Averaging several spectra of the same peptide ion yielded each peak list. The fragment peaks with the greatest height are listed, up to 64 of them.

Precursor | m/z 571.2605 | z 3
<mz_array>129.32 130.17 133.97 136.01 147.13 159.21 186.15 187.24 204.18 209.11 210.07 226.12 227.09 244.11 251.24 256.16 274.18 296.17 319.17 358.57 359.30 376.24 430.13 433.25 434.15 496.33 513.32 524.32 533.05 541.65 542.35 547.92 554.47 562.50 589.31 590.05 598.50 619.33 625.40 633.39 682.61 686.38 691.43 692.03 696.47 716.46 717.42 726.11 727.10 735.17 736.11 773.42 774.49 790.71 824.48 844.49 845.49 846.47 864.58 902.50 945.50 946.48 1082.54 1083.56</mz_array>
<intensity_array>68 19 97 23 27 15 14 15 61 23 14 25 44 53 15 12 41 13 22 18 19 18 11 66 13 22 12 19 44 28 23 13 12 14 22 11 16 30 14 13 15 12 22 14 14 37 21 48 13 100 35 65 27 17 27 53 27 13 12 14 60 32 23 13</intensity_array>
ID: DQSGELHTAGPWGGN[+0.9840]GK
Certainty: 0.99
PTMs: deamidation on N15
Chemical formula: C72H106N22O27
Bonds covered: 14 of 16
Order taken from the database: D1-Q2, G4-E5
Peak assignments: 147.13 y1, 159.21 imm(W), 186.15 y2-H2O, 204.18 y2, 226.12 b2-H2O, 227.09 b2-NH3, 244.11 b2, 319.17 y3, 376.24 y4, 433.25 y5, 434.15 y5 M+1, 541.65 y11^2, 598.50 y12^2, 619.33 y6, 691.43 y14^2, 716.46 y7, 717.42 y7 M+1, 735.17 y15^2, 773.42 y8, 774.49 y8 M+1, 844.49 y9, 845.49 y9 M+1, 945.50 y10, 946.48 y10 M+1, 1082.54 y11, 1083.56 y11 M+1

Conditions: organism=Zea mays. The fragments were produced by HCD. MS2 resolution: low (0.5 m/z tolerance).